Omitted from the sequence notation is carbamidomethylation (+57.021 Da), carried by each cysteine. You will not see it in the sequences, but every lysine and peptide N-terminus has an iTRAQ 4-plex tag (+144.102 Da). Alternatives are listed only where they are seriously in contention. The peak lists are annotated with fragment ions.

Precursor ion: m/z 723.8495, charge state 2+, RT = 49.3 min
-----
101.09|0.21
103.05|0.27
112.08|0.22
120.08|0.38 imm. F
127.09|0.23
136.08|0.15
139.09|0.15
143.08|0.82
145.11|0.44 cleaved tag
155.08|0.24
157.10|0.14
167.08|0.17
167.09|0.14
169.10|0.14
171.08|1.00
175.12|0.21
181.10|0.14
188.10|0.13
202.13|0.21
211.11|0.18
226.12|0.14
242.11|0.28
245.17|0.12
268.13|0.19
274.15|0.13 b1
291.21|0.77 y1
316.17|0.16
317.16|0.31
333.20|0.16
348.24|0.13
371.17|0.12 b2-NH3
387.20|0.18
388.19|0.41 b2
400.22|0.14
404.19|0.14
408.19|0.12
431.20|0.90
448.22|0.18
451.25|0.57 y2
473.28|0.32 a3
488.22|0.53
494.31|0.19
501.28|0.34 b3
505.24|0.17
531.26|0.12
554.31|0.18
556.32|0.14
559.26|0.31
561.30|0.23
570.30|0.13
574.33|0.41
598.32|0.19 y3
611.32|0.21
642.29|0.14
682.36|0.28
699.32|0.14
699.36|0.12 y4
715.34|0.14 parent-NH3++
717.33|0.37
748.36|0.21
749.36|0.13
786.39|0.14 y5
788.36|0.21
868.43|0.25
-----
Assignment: ENLCSTFCK
Est. probability: 99%
Mods: only the fixed ones
Theoretical neutral mass: 1445.6887 Da
Matched intensity: 25%
Backbone bonds with an ion: 8 of 8
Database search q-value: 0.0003
Protein match: Alpha-S2-casein (CSN1S2, P02663)
Protein positions: 48-56
Species: Bos taurus
Order not shown by the fragments: none

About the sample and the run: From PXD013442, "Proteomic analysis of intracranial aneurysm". Sample: Homo sapiens. Recorded for this sample: material: brain vessel tissue; groups in itraq mix: control and three intracranial aneurysm subgroups (pooled). Digest: trypsin. The instrument in this experiment was LTQ Orbitrap; ions were fragmented by HCD.